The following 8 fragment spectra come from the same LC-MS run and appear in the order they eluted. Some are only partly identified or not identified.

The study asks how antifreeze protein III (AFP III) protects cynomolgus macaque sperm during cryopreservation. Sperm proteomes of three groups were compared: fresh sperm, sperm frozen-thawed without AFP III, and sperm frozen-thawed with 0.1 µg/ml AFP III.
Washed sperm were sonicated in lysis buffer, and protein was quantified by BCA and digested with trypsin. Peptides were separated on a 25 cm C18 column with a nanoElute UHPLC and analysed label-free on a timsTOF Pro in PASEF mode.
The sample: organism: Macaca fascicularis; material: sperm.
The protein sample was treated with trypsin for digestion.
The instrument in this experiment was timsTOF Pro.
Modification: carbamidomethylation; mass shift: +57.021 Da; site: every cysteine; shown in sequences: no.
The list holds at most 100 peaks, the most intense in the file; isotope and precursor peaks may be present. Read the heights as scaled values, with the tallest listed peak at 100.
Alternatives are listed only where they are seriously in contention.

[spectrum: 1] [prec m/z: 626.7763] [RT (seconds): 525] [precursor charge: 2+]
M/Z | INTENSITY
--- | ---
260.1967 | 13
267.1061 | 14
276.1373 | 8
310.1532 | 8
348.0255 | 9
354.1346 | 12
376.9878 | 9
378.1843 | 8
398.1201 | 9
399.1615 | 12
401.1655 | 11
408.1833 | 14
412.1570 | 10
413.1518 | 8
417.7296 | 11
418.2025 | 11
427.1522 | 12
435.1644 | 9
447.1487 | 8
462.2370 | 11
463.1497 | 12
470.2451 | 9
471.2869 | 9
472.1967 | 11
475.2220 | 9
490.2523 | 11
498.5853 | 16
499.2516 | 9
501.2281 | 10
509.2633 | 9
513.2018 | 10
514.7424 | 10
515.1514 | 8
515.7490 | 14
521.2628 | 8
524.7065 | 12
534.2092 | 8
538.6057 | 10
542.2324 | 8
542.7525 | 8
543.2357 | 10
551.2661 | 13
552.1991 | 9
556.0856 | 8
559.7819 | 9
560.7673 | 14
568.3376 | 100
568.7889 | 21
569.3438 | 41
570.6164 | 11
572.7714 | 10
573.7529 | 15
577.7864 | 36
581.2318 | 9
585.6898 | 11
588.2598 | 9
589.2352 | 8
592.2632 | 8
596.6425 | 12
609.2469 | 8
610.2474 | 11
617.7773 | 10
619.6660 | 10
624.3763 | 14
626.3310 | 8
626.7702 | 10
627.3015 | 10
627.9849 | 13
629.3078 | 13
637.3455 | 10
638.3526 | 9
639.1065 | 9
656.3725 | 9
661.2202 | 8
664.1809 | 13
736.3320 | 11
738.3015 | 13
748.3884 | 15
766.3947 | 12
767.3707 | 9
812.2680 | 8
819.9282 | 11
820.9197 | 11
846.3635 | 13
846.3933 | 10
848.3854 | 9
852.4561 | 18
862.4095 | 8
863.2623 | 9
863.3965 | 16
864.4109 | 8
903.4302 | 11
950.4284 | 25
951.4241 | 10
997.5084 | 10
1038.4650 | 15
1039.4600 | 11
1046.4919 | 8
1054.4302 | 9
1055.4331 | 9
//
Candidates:
* ASGSSQS[+79.9663]PPNLK [95%]
Peaks accounted for: 260.20 -> y2; 470.25 -> y9-H3PO4²⁺; 471.29 -> y4; 568.34 -> y5; 569.34 -> y5 isotope; 577.79 -> prec-H3PO4²⁺; 617.78 -> prec-H2O²⁺; 846.36 -> y7-NH3; 852.46 -> y8-H3PO4; 863.40 -> y7; 950.43 -> y8; 951.42 -> y8 isotope

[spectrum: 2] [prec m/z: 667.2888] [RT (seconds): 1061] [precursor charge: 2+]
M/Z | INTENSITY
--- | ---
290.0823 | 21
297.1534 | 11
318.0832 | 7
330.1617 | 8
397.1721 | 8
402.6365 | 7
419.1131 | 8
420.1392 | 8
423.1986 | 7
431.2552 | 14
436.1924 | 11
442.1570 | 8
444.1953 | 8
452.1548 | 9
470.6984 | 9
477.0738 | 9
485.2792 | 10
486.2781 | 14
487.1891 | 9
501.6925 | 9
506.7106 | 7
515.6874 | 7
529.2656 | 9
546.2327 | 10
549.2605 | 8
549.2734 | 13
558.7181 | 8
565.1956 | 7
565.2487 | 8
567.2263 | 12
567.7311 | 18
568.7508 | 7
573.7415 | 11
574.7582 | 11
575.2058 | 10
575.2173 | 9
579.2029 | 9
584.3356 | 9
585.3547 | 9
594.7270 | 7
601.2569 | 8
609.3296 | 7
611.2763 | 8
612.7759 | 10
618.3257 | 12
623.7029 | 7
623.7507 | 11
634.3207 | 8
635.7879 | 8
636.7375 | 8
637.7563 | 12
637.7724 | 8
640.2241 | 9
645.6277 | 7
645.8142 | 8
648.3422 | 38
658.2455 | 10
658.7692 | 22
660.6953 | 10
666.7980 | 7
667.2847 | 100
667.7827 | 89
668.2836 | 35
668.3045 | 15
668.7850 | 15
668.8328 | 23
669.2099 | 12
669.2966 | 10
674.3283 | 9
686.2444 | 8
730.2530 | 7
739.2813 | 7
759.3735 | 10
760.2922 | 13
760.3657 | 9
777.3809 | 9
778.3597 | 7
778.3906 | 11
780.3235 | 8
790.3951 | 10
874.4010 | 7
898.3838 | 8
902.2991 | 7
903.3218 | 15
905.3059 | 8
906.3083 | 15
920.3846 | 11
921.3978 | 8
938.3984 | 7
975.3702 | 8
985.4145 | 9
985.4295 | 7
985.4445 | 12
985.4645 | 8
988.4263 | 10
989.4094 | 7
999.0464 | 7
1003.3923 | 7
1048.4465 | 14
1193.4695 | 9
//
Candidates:
* EGVE[-18.0106]CEVINM[+15.9949]R [30%]
* EGVECE[-18.0106]VINM[+15.9949]R [5%]
* another sequence or form [65%]
The peaks do not settle the modification site.
Peaks accounted for (first sequence): 397.17 -> b4; 436.19 -> y3; 485.28 -> y4-CH4SO; 549.27 -> y4; 565.25 -> y9-H2O²⁺; 648.34 -> y5; 658.25 -> a6; 658.77 -> prec-NH3²⁺; 686.24 -> b6; 759.37 -> y6-H2O; 760.37 -> y6-NH3; 777.38 -> y6; 898.38 -> b8; 920.38 -> y7-NH3; 1048.45 -> y8

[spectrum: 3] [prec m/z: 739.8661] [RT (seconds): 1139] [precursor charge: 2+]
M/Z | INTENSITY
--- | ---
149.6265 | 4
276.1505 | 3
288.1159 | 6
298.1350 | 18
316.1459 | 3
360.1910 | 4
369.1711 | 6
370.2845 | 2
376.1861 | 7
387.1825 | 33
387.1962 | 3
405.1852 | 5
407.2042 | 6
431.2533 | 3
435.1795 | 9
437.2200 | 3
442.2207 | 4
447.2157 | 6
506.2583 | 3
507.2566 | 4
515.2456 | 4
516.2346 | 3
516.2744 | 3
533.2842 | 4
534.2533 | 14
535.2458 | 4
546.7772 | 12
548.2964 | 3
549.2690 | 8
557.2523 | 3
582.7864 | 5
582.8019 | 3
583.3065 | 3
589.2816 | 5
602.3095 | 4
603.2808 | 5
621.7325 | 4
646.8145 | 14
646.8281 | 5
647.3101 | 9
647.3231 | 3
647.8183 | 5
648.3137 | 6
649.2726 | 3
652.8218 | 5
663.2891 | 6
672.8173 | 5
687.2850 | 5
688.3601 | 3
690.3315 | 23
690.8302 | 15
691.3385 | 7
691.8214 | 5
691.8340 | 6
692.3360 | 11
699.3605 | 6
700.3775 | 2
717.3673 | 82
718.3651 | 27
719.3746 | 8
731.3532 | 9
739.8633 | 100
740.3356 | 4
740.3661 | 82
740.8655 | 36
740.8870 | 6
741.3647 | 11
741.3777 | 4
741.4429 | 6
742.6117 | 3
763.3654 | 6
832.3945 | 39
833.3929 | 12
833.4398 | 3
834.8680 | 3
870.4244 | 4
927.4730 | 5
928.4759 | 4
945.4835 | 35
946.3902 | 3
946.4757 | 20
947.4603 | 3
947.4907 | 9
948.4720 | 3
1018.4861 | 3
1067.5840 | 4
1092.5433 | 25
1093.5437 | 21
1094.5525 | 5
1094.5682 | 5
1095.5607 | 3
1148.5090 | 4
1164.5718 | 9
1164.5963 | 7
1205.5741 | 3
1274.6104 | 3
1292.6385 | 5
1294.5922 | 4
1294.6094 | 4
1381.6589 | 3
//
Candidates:
* VSQ[+0.9840]AFLDPSKEEK [95%]
Peaks accounted for: 276.15 -> y2; 288.12 -> int SQ[+0.9840]A; 298.14 -> b3-H2O; 316.15 -> b3; 369.17 -> b4-H2O; 376.19 -> int FLD; 387.18 -> b4; 506.26 -> a5; 516.23 -> b5-H2O; 516.27 -> y4-NH3; 533.28 -> y4; 534.25 -> b5; 546.78 -> y9²⁺; 602.31 -> b11²⁺; 603.28 -> y5-NH3; 646.83 -> y11²⁺; 690.33 -> y12²⁺; 690.83 -> y12²⁺ isotope; 699.36 -> y6-H2O; 717.37 -> y6; 718.37 -> y6 isotope; 719.37 -> y6 2nd isotope; 731.35 -> prec-NH3²⁺; 739.86 -> prec²⁺; 740.37 -> prec²⁺ isotope; 740.87 -> prec²⁺ 2nd isotope; 741.36 -> prec²⁺ 3rd isotope; 832.39 -> y7; 833.39 -> y7 isotope; 927.47 -> y8-H2O; 928.48 -> y8-H2O isotope; 945.48 -> y8; 1092.54 -> y9; 1093.54 -> y9 isotope; 1094.55 -> y9 2nd isotope; 1095.56 -> y9 3rd isotope; 1274.61 -> y11-H2O; 1292.64 -> y11

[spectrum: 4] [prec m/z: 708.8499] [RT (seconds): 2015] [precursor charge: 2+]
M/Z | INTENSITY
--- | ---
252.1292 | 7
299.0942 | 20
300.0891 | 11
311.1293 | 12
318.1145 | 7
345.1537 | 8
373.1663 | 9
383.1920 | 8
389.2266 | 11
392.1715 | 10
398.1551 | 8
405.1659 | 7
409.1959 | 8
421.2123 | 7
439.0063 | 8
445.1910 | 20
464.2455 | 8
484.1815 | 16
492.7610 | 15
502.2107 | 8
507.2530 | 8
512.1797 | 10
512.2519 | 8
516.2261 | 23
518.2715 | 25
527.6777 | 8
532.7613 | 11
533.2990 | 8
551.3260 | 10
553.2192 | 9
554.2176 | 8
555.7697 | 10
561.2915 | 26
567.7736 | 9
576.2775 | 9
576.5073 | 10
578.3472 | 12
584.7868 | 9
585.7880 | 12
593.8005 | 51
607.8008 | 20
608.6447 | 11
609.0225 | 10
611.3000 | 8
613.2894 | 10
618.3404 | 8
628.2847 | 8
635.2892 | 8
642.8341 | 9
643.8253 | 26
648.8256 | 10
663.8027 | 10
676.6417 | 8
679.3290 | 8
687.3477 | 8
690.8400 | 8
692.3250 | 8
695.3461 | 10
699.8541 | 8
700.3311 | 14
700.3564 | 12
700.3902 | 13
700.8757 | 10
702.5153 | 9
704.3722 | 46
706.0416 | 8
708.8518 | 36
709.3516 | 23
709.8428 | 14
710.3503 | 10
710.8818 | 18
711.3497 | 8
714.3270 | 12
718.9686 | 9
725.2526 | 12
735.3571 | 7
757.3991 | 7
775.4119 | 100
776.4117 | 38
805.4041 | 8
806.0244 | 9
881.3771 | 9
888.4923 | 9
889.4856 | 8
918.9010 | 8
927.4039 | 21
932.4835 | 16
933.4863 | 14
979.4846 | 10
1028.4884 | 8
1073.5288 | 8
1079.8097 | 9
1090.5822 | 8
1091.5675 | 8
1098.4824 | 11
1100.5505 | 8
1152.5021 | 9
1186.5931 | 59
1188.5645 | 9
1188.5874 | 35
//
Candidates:
* MVNSN[-17.0265]LASVEELK [20%]
* MVN[-17.0265]SNLASVEELK [15%]
* another sequence or form [65%]
The peaks do not settle the modification site.
Peaks accounted for (first sequence): 299.09 -> int NSN[-17.0265]; 345.15 -> b3; 445.19 -> int SVEE; 512.18 -> b5-NH3; 518.27 -> y4; 584.79 -> y11-H2O²⁺; 593.80 -> y11²⁺; 687.35 -> y6-NH3; 699.85 -> prec-H2O²⁺; 700.33 -> prec-NH3²⁺; 700.36 -> prec-H2O²⁺ isotope; 704.37 -> y6; 708.85 -> prec²⁺; 709.35 -> prec²⁺ isotope; 757.40 -> y7-H2O; 775.41 -> y7; 776.41 -> y7 isotope; 888.49 -> y8; 1028.49 -> b10; 1186.59 -> y11

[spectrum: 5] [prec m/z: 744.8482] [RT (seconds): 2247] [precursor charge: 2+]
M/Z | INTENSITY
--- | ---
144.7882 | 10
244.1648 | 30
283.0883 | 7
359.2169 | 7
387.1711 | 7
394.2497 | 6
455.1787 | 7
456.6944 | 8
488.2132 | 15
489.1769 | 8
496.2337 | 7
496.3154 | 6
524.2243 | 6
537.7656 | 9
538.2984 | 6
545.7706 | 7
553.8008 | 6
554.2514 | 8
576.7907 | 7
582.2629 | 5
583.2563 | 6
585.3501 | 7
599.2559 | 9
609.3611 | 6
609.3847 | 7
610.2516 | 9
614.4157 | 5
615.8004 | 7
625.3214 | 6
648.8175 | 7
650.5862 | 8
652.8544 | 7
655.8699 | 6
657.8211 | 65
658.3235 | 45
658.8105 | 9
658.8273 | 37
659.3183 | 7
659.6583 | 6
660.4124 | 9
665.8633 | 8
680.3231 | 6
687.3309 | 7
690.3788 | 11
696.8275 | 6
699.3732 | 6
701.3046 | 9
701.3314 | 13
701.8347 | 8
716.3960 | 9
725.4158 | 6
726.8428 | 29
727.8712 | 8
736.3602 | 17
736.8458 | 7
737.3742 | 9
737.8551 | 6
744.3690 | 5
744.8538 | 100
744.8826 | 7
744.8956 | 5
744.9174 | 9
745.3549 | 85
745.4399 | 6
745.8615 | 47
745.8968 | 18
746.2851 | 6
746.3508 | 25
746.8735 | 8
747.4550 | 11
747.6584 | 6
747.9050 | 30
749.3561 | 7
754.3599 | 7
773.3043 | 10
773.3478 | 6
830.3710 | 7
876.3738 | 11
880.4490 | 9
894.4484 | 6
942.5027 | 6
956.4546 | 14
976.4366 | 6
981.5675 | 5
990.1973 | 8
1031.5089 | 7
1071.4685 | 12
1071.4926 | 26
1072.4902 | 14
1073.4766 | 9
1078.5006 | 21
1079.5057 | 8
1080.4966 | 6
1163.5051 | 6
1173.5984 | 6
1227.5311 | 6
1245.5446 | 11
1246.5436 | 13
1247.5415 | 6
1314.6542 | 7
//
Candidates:
* SSPGSGHYMLLDPK [99%]
Peaks accounted for: 244.16 -> y2; 387.17 -> b8²⁺; 455.18 -> b6-H2O; 585.35 -> y5; 610.25 -> b7; 648.82 -> y12-H2O²⁺; 657.82 -> y12²⁺; 658.32 -> y12²⁺ isotope; 658.83 -> y12²⁺ 2nd isotope; 699.37 -> y6-NH3; 701.33 -> y13²⁺; 701.83 -> y13²⁺ isotope; 716.40 -> y6; 736.36 -> prec-NH3²⁺; 744.85 -> prec²⁺; 773.30 -> b8; 1227.53 -> b12-H2O; 1245.54 -> b12; 1246.54 -> b12 isotope; 1247.54 -> b12 2nd isotope; 1314.65 -> y12

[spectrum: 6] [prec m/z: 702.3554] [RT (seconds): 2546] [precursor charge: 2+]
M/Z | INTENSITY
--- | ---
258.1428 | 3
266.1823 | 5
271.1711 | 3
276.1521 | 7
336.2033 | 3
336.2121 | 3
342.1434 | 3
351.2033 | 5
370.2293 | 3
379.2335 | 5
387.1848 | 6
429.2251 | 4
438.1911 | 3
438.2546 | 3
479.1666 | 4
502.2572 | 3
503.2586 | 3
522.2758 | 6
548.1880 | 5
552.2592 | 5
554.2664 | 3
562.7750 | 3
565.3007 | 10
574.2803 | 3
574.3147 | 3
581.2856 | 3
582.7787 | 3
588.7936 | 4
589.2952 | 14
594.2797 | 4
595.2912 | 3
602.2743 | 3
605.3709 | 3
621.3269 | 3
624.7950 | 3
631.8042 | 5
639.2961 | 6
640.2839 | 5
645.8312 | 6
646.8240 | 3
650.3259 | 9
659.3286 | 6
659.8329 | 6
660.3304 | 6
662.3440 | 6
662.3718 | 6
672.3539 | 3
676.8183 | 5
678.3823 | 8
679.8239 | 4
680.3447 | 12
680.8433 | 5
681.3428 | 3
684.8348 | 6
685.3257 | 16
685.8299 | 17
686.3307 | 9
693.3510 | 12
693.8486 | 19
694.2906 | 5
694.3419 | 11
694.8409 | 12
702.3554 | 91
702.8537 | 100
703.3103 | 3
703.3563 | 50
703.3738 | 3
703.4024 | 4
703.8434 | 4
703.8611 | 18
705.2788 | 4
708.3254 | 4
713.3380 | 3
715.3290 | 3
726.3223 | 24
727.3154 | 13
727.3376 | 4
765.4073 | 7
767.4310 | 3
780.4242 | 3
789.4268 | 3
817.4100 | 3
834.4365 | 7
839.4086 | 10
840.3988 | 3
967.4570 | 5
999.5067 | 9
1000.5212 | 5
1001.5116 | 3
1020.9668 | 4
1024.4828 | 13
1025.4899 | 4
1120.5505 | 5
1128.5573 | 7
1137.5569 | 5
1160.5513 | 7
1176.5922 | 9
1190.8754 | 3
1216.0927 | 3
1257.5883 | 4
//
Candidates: unassigned

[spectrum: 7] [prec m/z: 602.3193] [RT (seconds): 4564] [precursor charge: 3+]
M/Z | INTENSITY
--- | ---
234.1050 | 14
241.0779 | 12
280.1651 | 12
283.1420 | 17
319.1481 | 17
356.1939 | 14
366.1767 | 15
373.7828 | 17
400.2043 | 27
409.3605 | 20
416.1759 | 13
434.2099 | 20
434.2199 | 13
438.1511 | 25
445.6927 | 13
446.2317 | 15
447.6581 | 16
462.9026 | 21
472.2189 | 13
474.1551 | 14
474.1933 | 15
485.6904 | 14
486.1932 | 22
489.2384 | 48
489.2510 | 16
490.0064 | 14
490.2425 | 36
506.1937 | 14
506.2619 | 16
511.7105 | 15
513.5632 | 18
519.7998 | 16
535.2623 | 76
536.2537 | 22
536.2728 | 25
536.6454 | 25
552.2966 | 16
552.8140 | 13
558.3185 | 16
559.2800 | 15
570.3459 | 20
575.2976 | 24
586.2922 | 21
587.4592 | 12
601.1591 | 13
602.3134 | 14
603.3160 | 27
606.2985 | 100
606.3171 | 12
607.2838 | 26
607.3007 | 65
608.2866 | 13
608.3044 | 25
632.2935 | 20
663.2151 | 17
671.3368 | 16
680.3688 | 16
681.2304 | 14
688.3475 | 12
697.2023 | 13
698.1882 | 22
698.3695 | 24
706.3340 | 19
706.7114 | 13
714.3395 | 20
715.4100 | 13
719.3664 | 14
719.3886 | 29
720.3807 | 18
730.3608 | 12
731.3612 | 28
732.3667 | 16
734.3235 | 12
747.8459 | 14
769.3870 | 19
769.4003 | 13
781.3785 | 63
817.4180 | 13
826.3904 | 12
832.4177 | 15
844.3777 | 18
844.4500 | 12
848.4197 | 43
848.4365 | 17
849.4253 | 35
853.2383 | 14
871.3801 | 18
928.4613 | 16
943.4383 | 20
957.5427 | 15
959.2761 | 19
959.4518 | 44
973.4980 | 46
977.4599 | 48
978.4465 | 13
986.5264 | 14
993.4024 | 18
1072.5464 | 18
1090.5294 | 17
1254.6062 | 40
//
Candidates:
* ILPGK[+43.0058]YLEEIATQMR [85%]
* [+43.0058]-ILPGKYLEEIATQMR [5%]
The peaks do not settle the modification site.
Peaks accounted for (first sequence): 434.22 -> y3; 489.24 -> y8²⁺; 535.26 -> y4; 606.30 -> y5; 607.30 -> y5 isotope; 608.30 -> y5 2nd isotope; 715.41 -> b6; 719.39 -> y6; 781.38 -> y13-NH3²⁺; 848.44 -> y7; 957.54 -> b8; 959.45 -> y8-H2O; 977.46 -> y8; 1072.55 -> y9-H2O

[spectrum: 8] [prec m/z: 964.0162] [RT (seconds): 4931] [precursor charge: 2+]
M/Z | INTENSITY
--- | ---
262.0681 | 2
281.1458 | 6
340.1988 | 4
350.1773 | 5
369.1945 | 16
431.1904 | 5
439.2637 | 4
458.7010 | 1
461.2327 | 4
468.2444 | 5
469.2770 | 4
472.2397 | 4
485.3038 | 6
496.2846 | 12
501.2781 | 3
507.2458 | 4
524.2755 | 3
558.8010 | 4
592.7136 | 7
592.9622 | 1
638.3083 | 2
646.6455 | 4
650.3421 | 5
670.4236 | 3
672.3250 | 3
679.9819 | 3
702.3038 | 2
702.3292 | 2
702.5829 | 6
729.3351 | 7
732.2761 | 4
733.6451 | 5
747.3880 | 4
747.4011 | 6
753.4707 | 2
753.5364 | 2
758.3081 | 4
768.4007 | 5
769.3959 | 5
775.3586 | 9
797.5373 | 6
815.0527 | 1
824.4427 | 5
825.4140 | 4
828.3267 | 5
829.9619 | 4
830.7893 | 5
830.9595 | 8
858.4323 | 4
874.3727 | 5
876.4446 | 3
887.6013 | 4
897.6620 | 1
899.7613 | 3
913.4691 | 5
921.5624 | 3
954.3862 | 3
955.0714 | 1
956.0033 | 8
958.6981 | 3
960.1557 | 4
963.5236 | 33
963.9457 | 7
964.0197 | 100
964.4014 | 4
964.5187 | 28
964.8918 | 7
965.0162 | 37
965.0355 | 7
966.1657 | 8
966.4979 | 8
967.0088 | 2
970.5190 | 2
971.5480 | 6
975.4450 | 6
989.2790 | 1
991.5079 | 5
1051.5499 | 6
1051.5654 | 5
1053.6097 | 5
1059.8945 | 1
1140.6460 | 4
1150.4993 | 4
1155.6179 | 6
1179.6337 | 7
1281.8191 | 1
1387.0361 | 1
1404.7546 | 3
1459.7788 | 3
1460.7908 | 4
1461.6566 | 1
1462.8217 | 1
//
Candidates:
* GPNVVGPFGLLQPFADAVK at M+1 [45%]
* another sequence or form [55%]
Peaks accounted for: 350.18 -> b4-H2O; 496.28 -> a6; 507.25 -> b6-NH3; 524.28 -> b6; 650.34 -> y6; 747.40 -> y7; 768.40 -> b8; 825.41 -> b9; 858.43 -> y8-NH3; 970.52 -> y9-H2O; 1051.57 -> b11; 1179.63 -> b12; 1459.78 -> y14; 1460.79 -> y14 isotope